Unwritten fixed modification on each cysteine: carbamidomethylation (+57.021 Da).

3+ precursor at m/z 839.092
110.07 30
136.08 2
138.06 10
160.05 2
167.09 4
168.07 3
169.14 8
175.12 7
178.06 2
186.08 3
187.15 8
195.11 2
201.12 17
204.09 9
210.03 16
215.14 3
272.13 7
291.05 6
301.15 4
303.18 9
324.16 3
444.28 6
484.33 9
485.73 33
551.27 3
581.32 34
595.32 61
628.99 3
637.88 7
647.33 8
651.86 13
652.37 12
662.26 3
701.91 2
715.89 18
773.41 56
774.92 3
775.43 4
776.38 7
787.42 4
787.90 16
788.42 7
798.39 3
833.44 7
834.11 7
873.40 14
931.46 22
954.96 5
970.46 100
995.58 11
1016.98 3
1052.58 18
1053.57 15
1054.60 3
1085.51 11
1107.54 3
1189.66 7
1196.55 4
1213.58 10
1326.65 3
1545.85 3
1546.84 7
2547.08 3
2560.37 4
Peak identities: y1 +R at 175.12, y2 +Q at 303.18, y5++ +SQE at 324.16, y7 +PE at 873.40, y8 +P at 970.46, y8++ at 485.73, y9 +D at 1085.51, y11 +IQ at 1326.65, b2 +TI at 215.14, b10 at 1052.58, b11 +H at 1189.66, b11++ at 595.32, b12++ +I at 651.86, b13++ +Q at 715.89, b14++ +D at 773.41, y4-NH3++ at 272.13, a2 at 187.15, int PP at 195.11, imm H at 110.07
Best candidate: TILRPEVGEGHIQDPPESQEQR, 90%
PTMs: none
Chemical formula: C106H171N33O38
Bonds covered: 10 of 21
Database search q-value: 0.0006
Protein match: Gem-associated protein 7 (Gemin7, Q9CWY4)
Location: 34-55
Organism: Mus musculus

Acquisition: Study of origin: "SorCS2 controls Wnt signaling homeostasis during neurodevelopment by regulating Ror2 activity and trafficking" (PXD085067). This sample is of Mus musculus origin. Sample conditions: extract: Ror2 immunoprecipitation; treatment: vehicle; method: nanoLC-MS/MS, Q Exactive, data-dependent HCD. Protein digestion was performed with trypsin.